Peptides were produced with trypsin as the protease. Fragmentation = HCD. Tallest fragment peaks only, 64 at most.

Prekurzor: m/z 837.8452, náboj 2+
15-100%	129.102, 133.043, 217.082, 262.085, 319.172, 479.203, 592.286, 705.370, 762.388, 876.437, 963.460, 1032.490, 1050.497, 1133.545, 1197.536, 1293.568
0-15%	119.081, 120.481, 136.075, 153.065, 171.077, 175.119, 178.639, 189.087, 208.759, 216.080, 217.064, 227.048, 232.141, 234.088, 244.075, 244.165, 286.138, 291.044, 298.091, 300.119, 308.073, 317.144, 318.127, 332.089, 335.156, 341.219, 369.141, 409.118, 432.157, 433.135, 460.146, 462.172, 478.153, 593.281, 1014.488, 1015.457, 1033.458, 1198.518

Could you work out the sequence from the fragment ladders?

Precursor m/z 837.8452, charge 2+, neutral mass 1673.676 Da.

Series: y; read from: C-terminus; start: water plus a proton (19.018):
y1 175.119: +156.101 = R
y2 232.141: +57.022 = G
y3 319.172: +87.031 = S
y4 479.203: +160.031 = C(+57.02)
y5 592.286: +113.083 = L/I
y6 705.370: +113.084 = L/I
y7 762.388: +57.018 = G
y8 876.437: +114.049 = N
y9 963.460: +87.023 = S
y10 1050.497: +87.037 = S
y11 1197.536: +147.039 = M(+15.99)
Gap from the last y ion to MH+: 477.15 = a gap of unknown composition

The b ions, taken from the N-terminus, build up from a proton (1.007):
b2 217.082: +216.075 = a gap that could be D + T, or E + S
b3 318.127: +101.045 = T
b4 478.153: +160.026 = C(+57.02)

Sequence with mass gaps: [216.075 Da]TC[+57.0215]M[+15.9949]SSNGLLC[+57.0215]SGR. Mass does not tell L from I, so L stands for either.

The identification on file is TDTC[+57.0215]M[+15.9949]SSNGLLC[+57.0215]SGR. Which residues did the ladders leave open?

Gap 216.075 -> TD (216.075)
The whole peptide comes to 1673.681 Da, against 1673.676 measured.

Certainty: 99%
Peak annotations: {"immonium C(cam)": 133.043, "y1": 175.119, "a2": 189.087, "b2": 217.082, "y2": 232.141, "int. TC[+57.0215]-CO": 234.088, "int. TC[+57.0215]-H2O": 244.075, "int. TC[+57.0215]": 262.085, "b3-H2O": 300.119, "int. C[+57.0215]M[+15.9949]": 308.073, "b3": 318.127, "y3": 319.172, "int. TC[+57.0215]M[+15.9949]": 409.118, "b4-H2O": 460.146, "y4-NH3": 462.172, "b4": 478.153, "y4": 479.203, "y5": 592.286, "y6": 705.370, "y7": 762.388, "y8": 876.437, "y9": 963.460, "y10-H2O": 1032.490, "y10-NH3": 1033.458, "y10": 1050.497, "y11": 1197.536, "y12-CH4SO": 1293.568}